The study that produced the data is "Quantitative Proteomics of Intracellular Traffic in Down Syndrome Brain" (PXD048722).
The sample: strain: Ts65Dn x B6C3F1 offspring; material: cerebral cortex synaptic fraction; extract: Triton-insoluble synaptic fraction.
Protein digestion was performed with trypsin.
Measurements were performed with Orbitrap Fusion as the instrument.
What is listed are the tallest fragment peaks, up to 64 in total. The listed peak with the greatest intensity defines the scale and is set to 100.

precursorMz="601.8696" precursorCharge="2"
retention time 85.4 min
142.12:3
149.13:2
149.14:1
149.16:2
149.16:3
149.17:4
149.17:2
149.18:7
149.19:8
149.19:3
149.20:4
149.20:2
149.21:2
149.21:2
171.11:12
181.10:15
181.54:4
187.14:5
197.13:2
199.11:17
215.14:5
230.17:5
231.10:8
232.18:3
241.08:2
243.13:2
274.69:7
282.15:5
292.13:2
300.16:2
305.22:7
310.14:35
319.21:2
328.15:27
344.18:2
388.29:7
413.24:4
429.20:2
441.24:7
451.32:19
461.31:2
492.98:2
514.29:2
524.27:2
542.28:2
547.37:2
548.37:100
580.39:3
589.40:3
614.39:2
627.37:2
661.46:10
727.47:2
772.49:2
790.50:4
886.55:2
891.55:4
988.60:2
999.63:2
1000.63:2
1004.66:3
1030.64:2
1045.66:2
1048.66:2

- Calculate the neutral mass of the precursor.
  (m/z − 1.00728) × 2 = 1201.725 Da.

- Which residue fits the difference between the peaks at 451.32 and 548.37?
  The gap is 97.05, which matches proline (P), residue mass 97.05.

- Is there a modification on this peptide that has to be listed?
  Yes, the peptide has a TMTpro tag on K8.

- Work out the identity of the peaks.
  y_1	451.32
y_2	548.37
y_3	661.46
y_4	790.50
y_5	891.55
y_6	988.60
b_2	215.14
b_4	413.24
b_5	542.28
y_4-H2O	772.49
b_2-H2O	197.13
b_5-H2O	524.27
a_2	187.14
a_5	514.29
internal TPT-H2O	282.15
internal TPT	300.16
internal PTE-H2O	310.14
internal PTE	328.15
internal TEL	344.18
internal TPTE	429.20
internal PTEL	441.24
whole tag	305.22

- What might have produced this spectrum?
  * ITPTELPK(tmtpro) - 99%

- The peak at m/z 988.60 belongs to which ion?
  The signal at m/z 988.60 is annotated y_6: the last 6 residues (PTELPK), charge 1+.